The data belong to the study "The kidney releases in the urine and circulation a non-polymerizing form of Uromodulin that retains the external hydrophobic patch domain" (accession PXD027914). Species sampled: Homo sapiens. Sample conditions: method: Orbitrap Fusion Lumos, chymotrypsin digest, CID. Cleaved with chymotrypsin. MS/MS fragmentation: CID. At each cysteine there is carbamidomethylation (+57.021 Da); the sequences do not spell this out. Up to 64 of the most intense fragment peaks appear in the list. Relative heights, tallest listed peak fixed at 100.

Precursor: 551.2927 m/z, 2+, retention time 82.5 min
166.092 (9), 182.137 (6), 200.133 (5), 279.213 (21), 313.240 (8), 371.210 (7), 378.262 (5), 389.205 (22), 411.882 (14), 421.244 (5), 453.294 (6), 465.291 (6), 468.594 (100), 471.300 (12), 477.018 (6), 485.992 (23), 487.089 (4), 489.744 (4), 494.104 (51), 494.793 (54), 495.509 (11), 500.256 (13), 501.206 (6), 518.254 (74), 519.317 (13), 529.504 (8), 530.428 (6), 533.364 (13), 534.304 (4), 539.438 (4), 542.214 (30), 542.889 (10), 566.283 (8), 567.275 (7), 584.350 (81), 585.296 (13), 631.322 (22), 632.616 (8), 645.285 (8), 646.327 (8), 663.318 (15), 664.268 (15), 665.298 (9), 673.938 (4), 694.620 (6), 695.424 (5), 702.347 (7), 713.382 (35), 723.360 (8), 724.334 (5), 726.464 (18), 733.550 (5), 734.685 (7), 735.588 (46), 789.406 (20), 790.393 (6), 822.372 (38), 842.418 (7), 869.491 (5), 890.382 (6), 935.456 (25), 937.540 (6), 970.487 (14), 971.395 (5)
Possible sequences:
- AQISALEEQL (99%)
Molecular formula: C47H80N12O18; Error: -0.5 ppm; Intensity explained: 28%; Source protein: Keratin, type I cytoskeletal 10 (KRT10, P13645); Protein positions: 409-418; Measured neutral mass: 1100.571 Da; Residues the ladder does not order: A1-I3
Peak annotations: 389.205 is y3; 501.206 is y4-NH3; 518.254 is y4; 584.350 is b6; 631.322 is y5; 702.347 is y6; 713.382 is b7; 789.406 is y7; 842.418 is b8; 970.487 is b9